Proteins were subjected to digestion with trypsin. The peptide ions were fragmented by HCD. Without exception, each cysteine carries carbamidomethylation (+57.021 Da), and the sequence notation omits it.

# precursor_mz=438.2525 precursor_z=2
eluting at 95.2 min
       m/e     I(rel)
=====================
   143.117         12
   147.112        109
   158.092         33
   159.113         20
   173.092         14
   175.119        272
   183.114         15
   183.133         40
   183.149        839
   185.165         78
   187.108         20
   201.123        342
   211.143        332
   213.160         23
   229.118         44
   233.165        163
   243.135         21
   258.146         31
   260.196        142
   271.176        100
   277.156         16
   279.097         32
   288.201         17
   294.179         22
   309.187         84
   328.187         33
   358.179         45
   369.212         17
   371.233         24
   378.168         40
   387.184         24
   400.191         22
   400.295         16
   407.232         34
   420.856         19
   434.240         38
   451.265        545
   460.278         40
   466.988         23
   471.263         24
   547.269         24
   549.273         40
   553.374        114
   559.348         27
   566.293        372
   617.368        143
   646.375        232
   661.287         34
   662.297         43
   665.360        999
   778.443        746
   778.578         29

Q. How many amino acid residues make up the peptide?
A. It has 7 residues.

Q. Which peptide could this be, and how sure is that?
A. PLVDYLR
P(correct): 99%
Runners-up: -

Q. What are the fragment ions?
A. y1-NH3 158.092, y1 175.119, a2 183.149, internal LV-CO 185.165, b2 211.143, internal LV 213.160, y2-NH3 271.176, internal YL 277.156, internal DY 279.097, y2 288.201, internal LVD 328.187, internal VDY 378.168, b4-H2O 407.232, y3-NH3 434.240, y3 451.265, y4 566.293, y5 665.360, y6 778.443

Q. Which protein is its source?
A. UDP-N-acetylmuramoylalanine--D-glutamate ligase (murD, Q6MIF8, Bdellovibrio bacteriovorus), residues 151 to 157.

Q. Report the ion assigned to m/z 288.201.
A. Peak m/z 288.201 -> y2: the last 2 residues (LR), charge 1+.

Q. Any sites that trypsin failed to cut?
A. Missed cleavages: none.